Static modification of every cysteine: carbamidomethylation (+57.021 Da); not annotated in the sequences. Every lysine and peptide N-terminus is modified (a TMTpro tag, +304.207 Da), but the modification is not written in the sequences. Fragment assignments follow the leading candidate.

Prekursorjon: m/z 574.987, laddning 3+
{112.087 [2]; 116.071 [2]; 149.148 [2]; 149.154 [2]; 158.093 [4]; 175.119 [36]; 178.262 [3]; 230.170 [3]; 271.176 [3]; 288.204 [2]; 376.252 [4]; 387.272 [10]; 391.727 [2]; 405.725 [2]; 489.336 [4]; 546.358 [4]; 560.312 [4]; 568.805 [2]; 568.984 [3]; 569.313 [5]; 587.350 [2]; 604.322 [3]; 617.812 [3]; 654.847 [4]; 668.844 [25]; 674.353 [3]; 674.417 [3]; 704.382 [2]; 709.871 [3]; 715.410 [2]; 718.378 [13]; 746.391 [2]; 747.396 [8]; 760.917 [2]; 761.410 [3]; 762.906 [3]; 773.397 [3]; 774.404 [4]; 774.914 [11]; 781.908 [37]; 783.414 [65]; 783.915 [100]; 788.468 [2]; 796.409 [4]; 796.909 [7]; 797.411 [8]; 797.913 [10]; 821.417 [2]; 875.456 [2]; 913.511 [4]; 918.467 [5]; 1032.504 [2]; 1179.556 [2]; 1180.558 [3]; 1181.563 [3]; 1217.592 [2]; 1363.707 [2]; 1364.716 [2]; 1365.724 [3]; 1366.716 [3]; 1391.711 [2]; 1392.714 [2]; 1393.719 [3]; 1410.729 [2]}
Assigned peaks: -
Possible identities: none found
Observed mass: 1721.939 Da

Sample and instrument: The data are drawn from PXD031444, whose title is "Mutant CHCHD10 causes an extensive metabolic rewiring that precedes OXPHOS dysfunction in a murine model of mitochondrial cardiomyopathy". Sample origin: Mus musculus. Sample conditions: material: heart. Digestion enzyme: trypsin. Spectra were acquired by HCD fragmentation; the instrument was Orbitrap Fusion Lumos.